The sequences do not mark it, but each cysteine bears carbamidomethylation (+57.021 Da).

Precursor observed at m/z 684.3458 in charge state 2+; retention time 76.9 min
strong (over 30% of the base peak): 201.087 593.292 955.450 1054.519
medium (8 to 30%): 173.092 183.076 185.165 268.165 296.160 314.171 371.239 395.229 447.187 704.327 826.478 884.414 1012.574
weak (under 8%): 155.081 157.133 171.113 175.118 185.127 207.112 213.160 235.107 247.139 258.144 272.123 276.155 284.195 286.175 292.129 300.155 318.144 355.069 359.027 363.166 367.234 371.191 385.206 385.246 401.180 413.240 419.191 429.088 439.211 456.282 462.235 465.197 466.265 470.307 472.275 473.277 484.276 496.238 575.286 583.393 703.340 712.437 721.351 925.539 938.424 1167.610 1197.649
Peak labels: 276.155 (y2), 496.238 (y4), 593.292 (y5), 721.351 (y6), 884.414 (y7), 955.450 (y8), 1054.519 (y9), 1167.610 (y10), 201.087 (b2), 314.171 (b3), 413.240 (b4), 484.276 (b5), 258.144 (y2-H2O), 575.286 (y5-H2O), 703.340 (y6-H2O), 704.327 (y6-NH3), 938.424 (y8-NH3), 183.076 (b2-H2O), 296.160 (b3-H2O), 395.229 (b4-H2O), 466.265 (b5-H2O), 173.092 (a2), 286.175 (a3), 385.246 (a4), 456.282 (a5), 155.081 (int PG), 157.133 (int AI-CO), 171.113 (int VA), 185.127 (int AI), 185.165 (int IV-CO), 207.112 (int AY-CO), 213.160 (int IV), 235.107 (int AY), 284.195 (int AIV), 292.129 (int YQ), 318.144 (int PGY), 363.166 (int AYQ), 447.187 (int PGYE), 462.235 (int VAYQ)
Suggested sequence: EAIVAYQPGYEK (confidence 0.99)
Elemental formula: C63H94N14O20 | Intensity explained: 82% | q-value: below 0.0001 | Precursor neutral mass: 1366.677 Da

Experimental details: Material from Aquifex aeolicus was analysed. Sample details: strain: VF5; material: cells; medium: SME mineral medium with thiosulfate under H2/CO2; time: late exponential phase; extract: total protein extract (5% SDS), S-Trap digestion. Protein cleavage by trypsin. MS instrument: Q Exactive | fragmentation: HCD.